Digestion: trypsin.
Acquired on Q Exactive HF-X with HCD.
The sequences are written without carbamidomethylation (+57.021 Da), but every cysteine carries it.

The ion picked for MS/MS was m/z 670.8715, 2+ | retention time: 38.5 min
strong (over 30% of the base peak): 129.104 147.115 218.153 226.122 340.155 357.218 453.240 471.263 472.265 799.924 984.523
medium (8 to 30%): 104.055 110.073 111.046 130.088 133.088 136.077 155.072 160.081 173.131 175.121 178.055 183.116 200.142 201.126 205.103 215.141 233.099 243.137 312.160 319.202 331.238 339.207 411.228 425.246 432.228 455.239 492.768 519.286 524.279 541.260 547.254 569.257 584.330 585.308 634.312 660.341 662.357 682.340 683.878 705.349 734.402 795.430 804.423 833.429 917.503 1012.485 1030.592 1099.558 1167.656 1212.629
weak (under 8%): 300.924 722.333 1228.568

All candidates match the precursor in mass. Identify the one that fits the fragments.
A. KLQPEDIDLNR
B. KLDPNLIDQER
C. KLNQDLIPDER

Answer: B

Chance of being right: 0.99
Fragment assignments: 984.523 is y8; 357.218 is b3; 339.207 is b3-H2O; 1099.558 is y9; 432.228 is y3; 1212.629 is y10; 662.357 is prec-NH3(2+); 175.121 is y1; 660.341 is y5; 492.768 is y8(2+); 519.286 is b9(2+); 547.254 is y4